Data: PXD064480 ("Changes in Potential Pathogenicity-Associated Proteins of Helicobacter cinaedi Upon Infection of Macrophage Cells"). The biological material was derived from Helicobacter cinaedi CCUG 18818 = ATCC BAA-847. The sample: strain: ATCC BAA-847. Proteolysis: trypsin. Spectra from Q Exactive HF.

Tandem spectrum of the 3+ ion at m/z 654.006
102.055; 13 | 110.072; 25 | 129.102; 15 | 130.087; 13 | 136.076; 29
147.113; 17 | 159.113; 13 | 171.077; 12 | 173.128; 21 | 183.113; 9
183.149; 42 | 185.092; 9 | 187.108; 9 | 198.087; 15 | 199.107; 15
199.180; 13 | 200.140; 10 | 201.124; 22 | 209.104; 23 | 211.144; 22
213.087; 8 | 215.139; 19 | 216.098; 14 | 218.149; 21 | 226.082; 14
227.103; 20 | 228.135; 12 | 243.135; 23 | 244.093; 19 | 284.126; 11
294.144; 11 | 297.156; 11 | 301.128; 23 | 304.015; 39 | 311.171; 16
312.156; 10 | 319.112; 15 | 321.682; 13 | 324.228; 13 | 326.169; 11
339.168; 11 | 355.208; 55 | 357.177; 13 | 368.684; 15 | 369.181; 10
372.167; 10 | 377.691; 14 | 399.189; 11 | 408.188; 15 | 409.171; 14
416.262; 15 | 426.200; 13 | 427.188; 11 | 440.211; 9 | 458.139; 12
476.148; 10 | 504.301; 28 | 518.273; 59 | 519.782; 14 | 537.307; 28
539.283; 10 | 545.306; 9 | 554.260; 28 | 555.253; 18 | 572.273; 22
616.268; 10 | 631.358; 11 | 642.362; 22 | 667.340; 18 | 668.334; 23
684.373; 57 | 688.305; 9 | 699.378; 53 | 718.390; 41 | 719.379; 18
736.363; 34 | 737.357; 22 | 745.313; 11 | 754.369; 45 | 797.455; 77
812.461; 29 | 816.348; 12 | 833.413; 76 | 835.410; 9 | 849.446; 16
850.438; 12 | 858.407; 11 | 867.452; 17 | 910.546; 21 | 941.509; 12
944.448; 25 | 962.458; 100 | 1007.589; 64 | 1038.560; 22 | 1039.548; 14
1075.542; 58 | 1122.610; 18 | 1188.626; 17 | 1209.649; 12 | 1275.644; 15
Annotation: 102.055: imm. E; 110.072: imm. H; 129.102: y1-H2O; 130.087: y1-NH3; 136.076: imm. Y; 147.113: y1; 198.087: b2-H2O; 200.140: y2-H2O; 201.124: y2-NH3; 216.098: b2; 218.149: y2; 311.171: b3-H2O; 312.156: b3-NH3; 339.168: int. IEN-H2O; 355.208: y3; 357.177: int. IEN; 372.167: int. YHA; 440.211: b4-H2O; 518.273: y4; 554.260: b5-H2O; 572.273: b5; 631.358: y5; 667.340: b6-H2O; 668.334: b6-NH3; 718.390: y6; 754.369: b7-H2O; 833.413: y7; 867.452: b8-H2O; 944.448: y8-H2O; 962.458: y8; 1075.542: y9; 1188.626: y10; 1275.644: y11
Top candidate: QSIENLSLLEDSIYHAK
Confidence: 0.99
Alternative assignments: nothing close
Modified residues: none
Calculated monoisotopic mass: 1958.9949 Da
From protein: Invasion antigen B (ciaB, A0AAI8MMN6)
Species: Helicobacter cinaedi
Measured neutral mass: 1958.996 Da
Order taken from the database: Q1-S2, I3-N5
Looks chimeric with: VSDPILFGYAVK, 2+, precursor 654.86. Ions: 187.108: b2; 399.189: b4; 537.307: y5; 684.373: y6; 797.455: y7; 910.546: y8; 1007.589: y9; 1209.649: y11